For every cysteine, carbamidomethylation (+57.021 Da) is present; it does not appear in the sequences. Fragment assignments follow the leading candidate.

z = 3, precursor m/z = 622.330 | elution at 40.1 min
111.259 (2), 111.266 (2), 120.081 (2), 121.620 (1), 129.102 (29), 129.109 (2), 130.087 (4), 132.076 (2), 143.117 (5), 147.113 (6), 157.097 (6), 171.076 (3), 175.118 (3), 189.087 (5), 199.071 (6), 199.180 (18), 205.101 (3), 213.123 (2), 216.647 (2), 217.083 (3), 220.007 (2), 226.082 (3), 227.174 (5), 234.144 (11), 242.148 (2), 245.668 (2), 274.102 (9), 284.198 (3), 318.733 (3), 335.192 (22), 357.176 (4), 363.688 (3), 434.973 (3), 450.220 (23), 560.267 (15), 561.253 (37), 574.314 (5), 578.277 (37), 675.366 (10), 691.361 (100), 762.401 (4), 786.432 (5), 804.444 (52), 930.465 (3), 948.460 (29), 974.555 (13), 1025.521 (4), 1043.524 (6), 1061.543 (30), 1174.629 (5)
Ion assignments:
691.361 y6
804.444 y7
578.277 y5
561.253 y5-NH3
1061.543 b11
129.102 y1-H2O
948.460 b10
450.220 y4
335.192 y3
199.180 LL-CO internal
560.267 y5-H2O
974.555 y9
234.144 y2
675.366 b7
274.102 SEG internal
199.071 SE-H2O internal
147.113 y1
1043.524 b11-H2O
786.432 y7-H2O
227.174 LL internal
1174.629 b12
574.314 b6
189.087 TS internal
762.401 b8
357.176 LQD internal
130.087 y1-NH3
217.083 SE internal
171.076 TS-H2O internal
284.198 GLL internal
213.123 b2-NH3
242.148 LQ internal
Candidate peptides:
- KTSVSATSEGLLLQDTSK: high
PTMs: none; Chemical formula: C78H137N21O31; Intensity explained: 90%; Cleavages seen: 12 of 17; Stretches of unproven order: K1-A6

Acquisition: The sample was obtained from Homo sapiens. Fragmented using HCD.